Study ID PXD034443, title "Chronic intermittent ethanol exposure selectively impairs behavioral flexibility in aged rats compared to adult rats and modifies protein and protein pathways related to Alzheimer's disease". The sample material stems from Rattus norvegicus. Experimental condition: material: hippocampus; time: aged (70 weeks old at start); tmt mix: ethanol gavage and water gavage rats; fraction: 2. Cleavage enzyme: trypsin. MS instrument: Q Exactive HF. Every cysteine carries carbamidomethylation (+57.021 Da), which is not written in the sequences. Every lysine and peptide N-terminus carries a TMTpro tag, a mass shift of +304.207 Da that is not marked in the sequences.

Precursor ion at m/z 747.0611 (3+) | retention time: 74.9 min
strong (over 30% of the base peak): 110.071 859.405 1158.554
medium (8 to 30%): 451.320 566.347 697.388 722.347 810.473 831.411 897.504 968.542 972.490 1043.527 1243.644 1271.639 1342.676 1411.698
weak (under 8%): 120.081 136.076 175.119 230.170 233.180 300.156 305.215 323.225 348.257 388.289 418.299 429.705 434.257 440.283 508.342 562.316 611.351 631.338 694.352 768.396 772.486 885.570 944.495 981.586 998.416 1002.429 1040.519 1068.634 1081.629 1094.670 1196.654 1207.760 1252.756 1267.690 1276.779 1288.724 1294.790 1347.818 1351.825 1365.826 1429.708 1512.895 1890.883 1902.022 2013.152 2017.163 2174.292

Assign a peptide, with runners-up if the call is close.
EQCHLADLASLMDK
Confidence in the match: 99%
Competing matches: none

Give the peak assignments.
1158.554 [b7] | 859.405 [b4] | 110.071 [immonium H] | 831.411 [a4] | 722.347 [b3] | 451.320 [y1] | 697.388 [y3] | 972.490 [b5] | 1411.698 [b10-18] | 897.504 [y5] | 1271.639 [b8] | 1043.527 [b6] | 566.347 [y2] | 968.542 [y6] | 1342.676 [b9] | 810.473 [y4] | 1243.644 [a8] | 562.316 [b2] | 944.495 [a5] | 305.215 [whole tag] | 1429.708 [b10] | 1267.690 [y9] | 694.352 [a3] | 434.257 [b1] | 1081.629 [y7] | 1196.654 [y8] | 300.156 [internal LAD]

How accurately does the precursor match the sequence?
Calculated m/z: 747.0617; error: -0.8 ppm.

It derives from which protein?
Small ribosomal subunit protein mS27 (Mrps27, D4A3E8), residues 46 to 59 (shared; other genes: 1).